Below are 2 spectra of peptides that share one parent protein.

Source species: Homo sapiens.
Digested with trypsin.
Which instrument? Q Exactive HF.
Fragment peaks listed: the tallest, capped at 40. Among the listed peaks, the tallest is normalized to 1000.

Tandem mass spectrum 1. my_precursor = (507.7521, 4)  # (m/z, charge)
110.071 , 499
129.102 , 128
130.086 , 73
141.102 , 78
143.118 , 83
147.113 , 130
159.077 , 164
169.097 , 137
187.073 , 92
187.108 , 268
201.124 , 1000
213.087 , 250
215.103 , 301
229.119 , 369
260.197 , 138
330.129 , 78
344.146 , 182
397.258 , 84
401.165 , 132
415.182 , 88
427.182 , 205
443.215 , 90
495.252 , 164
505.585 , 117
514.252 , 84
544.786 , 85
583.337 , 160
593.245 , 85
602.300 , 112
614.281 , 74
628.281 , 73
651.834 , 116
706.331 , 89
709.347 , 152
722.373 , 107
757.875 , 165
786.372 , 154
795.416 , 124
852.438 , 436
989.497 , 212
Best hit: VDIDAPDVDVHGPDWHLK
Certainty: 99%
Could also be: -
Fragment annotation: 110.071 = H immonium | 129.102 = y1-H2O | 130.086 = y1-NH3 | 141.102 = int(AP-CO) | 147.113 = y1 | 159.077 = int(DA-CO) | 169.097 = int(AP) | 187.073 = int(DA) | 187.108 = a2 | 201.124 = int(DI-CO) | 213.087 = int(PD) | 215.103 = b2 | 229.119 = int(DI) | 260.197 = y2 | 330.129 = int(DVD) | 344.146 = int(DID) | 397.258 = y3 | 415.182 = int(DIDA) | 427.182 = int(PDVD) | 443.215 = b4 | 495.252 = y8^2 | 505.585 = y13^3 | 514.252 = b5 | 544.786 = y9^2 | 583.337 = y4 | 602.300 = y10^2 | 651.834 = y11^2 | 709.347 = y12^2 | 757.875 = y13^2 | 795.416 = y6 | 852.438 = y7 | 989.497 = y8

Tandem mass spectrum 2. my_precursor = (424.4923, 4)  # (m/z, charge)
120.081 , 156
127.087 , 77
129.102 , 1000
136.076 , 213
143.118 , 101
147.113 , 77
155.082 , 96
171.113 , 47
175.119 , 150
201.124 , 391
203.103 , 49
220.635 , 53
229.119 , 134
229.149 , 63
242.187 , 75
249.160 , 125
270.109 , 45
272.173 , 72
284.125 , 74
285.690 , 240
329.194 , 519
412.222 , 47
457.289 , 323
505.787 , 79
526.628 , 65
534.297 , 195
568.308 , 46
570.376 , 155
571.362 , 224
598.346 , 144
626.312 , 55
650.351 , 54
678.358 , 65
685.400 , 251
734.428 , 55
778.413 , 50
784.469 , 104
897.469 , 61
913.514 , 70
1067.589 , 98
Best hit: VEGTLKGPEVDLKGPR
Certainty: 99%
Could also be: -
Fragment annotation: 127.087 = int(GP-CO) | 155.082 = int(GP) | 175.119 = y1 | 201.124 = a2 | 220.635 = y4-NH3^2 | 229.119 = b2 | 229.149 = y4^2 | 242.187 = int(LK) | 272.173 = y2 | 284.125 = int(GPE) | 285.690 = y5^2 | 329.194 = y3 | 412.222 = int(KGPE) | 457.289 = y4 | 505.787 = b10^2 | 534.297 = y10^2 | 570.376 = y5 | 598.346 = y11^2 | 784.469 = y7 | 913.514 = y8 | 1067.589 = y10

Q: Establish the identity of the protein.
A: Neuroblast differentiation-associated protein AHNAK (AHNAK, Q09666).